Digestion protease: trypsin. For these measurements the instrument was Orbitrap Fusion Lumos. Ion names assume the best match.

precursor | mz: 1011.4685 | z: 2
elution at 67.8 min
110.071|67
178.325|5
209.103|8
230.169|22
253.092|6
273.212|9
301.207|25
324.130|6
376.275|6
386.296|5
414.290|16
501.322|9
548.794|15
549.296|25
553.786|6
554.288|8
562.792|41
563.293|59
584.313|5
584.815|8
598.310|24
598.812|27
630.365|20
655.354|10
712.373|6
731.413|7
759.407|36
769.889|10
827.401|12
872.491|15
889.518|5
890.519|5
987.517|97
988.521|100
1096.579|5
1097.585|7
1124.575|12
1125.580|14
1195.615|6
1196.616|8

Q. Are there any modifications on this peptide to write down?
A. Affirmative: a TMT 6/10/11-plex tag on the N-terminus and oxidation on M13.

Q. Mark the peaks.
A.
  301.207 b1
  414.290 b2
  501.322 b3
  630.365 b4
  759.407 b5
  872.491 b6
  987.517 b7
  1124.575 b8
  562.792 b8++
  1195.615 b9
  598.310 b9++
  553.786 b8-H2O++
  273.212 a1
  386.296 a2
  731.413 a5
  1096.579 a8
  209.103 HA internal
  253.092 DH internal
  324.130 DHA internal
  110.071 imm. H
  230.169 whole tag
  554.288 b8-H2O++ isotope
  598.812 b9++ isotope
  988.521 b7 isotope
  1097.585 a8 isotope
  1125.580 b8 isotope
  1196.616 b9 isotope

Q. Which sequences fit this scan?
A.
1. (+229.16)-AISEELDHALNDM(+15.99)TSM	0.98

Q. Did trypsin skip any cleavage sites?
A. Zero.